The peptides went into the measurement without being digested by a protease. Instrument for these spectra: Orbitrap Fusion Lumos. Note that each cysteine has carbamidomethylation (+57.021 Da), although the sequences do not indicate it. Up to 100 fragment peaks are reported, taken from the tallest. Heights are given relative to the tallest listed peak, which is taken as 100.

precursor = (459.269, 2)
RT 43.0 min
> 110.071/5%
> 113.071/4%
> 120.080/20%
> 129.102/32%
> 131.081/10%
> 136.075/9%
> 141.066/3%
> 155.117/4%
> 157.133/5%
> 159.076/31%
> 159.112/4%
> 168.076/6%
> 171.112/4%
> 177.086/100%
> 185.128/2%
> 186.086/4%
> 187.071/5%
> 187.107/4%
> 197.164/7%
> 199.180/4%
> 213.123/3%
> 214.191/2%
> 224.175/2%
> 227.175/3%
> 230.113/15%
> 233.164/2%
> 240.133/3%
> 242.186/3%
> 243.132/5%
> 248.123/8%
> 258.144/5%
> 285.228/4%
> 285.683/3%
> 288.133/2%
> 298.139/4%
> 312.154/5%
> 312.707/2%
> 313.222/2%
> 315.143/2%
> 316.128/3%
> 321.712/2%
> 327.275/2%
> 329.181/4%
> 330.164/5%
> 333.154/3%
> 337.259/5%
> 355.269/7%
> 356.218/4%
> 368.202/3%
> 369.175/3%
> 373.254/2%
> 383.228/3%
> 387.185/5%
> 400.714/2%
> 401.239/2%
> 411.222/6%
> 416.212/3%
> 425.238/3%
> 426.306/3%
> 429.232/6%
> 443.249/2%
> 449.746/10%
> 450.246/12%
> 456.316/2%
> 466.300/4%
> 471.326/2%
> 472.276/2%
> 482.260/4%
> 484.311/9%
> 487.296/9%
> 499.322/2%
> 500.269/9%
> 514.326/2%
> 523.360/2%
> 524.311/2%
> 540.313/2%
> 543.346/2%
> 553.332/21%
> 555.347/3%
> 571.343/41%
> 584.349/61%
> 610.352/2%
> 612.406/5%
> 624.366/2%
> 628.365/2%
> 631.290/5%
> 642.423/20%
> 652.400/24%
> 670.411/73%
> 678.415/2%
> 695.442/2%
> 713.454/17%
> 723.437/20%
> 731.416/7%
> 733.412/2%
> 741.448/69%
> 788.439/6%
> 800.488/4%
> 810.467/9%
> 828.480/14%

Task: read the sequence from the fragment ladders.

Given a precursor m/z of 459.269 and a charge of 2+, the neutral mass equals 916.523 Da.

b-ion series, N-terminus onward, starting at 1.007 (a proton):
b2 242.186: +241.179 = tentatively K + L/I, order unknown
b3 355.269: +113.083 = L/I
b4 484.311: +129.042 = E
b5 571.343: +87.032 = S
b6 670.411: +99.068 = V
b7 741.448: +71.037 = A
b8 828.480: +87.032 = S
Whole peptide (MH+, less water) minus the last b ion: 71.04 = A

Combined: <gap 241.179>LESVASA. These steps give only the mass of each gap. Each L may be isoleucine.

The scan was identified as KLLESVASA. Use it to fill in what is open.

KL accounts for the 241.179 gap (calc. 241.179).
Calculated mass 916.523 Da; observed 916.523 Da.

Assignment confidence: 99%
Ions assigned:
177.086,y2 +SA
248.123,y3 +A
242.186,b2 +KL
355.269,b3 +L
484.311,b4 +E
571.343,b5 +S
670.411,b6 +V
741.448,b7 +A
828.480,b8 +S
159.076,y2-H2O
230.113,y3-H2O
329.181,y4-H2O
416.212,y5-H2O
224.175,b2-H2O
337.259,b3-H2O
466.300,b4-H2O
553.332,b5-H2O
652.400,b6-H2O
723.437,b7-H2O
810.467,b8-H2O
214.191,a2
327.275,a3
456.316,a4
543.346,a5
713.454,a7
800.488,a8
159.112,internal SV-CO
171.112,internal VA
187.107,internal SV
199.180,internal LL-CO
227.175,internal LL
240.133,internal SVA-H2O
243.132,internal LE
258.144,internal SVA
312.154,internal LES-H2O
330.164,internal LES
356.218,internal LLE
387.185,internal ESVA
429.232,internal LESV
443.249,internal LLES